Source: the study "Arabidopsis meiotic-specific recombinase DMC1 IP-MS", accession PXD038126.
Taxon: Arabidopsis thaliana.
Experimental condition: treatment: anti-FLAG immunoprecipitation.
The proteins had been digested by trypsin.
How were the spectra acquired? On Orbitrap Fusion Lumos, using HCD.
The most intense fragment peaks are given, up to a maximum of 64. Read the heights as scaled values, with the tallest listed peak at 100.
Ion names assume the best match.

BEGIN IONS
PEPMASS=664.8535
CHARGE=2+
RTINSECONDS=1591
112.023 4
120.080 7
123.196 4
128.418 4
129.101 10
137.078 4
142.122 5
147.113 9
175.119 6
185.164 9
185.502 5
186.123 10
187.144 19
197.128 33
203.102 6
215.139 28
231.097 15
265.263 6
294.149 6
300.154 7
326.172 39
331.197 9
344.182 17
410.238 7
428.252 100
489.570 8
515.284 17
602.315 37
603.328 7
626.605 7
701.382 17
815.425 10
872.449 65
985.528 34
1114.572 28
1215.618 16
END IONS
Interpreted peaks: y1 147.113; y3 331.197; y4 428.252; y5 515.284; y6 602.315; y7 701.382; y8 815.425; y9 872.449; y10 985.528; y11 1114.572; y12 1215.618; b2 215.139; b3 344.182; y1-H2O 129.101; y4-H2O 410.238; b2-H2O 197.128; b3-H2O 326.172; a2 187.144; internal TE-CO 203.102; internal TE 231.097; internal ELG 300.154
Rank 1: ITELGNVSSPPSK - 0.99
Modifications: none; Theoretical neutral mass: 1327.6983 Da; Intensity explained: 85%; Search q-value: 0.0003; Precursor neutral mass: 1327.692 Da